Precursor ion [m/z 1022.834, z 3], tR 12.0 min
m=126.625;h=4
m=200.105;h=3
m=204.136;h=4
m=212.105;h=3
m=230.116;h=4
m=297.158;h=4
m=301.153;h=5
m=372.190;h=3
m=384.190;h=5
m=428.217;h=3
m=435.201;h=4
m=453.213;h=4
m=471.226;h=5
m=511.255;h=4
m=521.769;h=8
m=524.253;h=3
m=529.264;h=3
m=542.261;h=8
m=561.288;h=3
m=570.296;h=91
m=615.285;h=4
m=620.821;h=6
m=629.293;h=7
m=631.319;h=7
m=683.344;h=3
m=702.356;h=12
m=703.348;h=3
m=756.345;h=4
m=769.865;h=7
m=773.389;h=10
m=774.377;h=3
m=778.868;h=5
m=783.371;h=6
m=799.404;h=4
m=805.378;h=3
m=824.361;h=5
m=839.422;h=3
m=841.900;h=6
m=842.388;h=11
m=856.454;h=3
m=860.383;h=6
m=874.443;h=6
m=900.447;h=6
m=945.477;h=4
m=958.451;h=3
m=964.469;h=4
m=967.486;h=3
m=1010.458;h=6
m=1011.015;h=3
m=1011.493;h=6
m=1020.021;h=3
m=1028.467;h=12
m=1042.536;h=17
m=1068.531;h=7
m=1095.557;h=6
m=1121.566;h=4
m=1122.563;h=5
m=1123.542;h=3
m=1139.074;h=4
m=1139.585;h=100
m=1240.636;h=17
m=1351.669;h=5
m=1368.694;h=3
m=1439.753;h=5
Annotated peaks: y2 204.136 | y7 631.319 | y8 702.356 | y9 773.389 | y10 874.443 | y11 945.477 | y12 1042.536 | y12++ 521.769 | y13 1139.585 | y13++ 570.296 | y14 1240.636 | y14++ 620.821 | y15 1368.694 | y22++ 1020.021 | b6 471.226 | b7 542.261 | b8 629.293 | b11 860.383 | b13 1028.467 | y4-NH3 372.190 | y13-H2O 1121.566 | y13-NH3 1122.563 | y13-H2O++ 561.288 | y15-NH3 1351.669 | y22-H2O++ 1011.015 | y22-NH3++ 1011.493 | y24-NH3++ 1095.557 | y25-NH3++ 1139.074 | b6-H2O 453.213 | b7-H2O 524.253 | b13-H2O 1010.458 | internal AQ 200.105 | internal TQ-H2O 212.105 | internal TQ 230.116 | internal PGAA 297.158 | internal QTA 301.153 | internal PGAAS 384.190 | internal PTTQ 428.217 | internal PTTQT 529.264
Hits: {"ASSPGAASGSSPAPTTQTAAQTPPATAAGNAGQGK": "strong"}
Mods: none | Formula: C125H204N40O50 | Calculated monoisotopic mass: 3065.4650 Da | Bond coverage: 15 of 34 | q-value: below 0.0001 | Protein: Cytochrome C oxidase, cbb3-type, subunit III (DEACI_0717, A0A8S0W1X0) | Species: Acididesulfobacillus acetoxydans | Residues whose order the peaks leave open: A1-A6, G9-S11, P12-A13, P14-A20, G29-Q33, G34-K35

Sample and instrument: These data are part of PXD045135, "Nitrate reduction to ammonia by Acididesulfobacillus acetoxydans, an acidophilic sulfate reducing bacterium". Material from Acididesulfobacillus acetoxydans was analysed. Recorded for this sample: strain: DSM 29876; material: cells; medium: anoxic basal medium with glycerol and yeast extract; time: mid-exponential phase; treatment: nitrate as electron acceptor (20 mM nitrate). Enzyme: trypsin. Mass spectrometer: Orbitrap Exploris 480. Fragmentation method: HCD.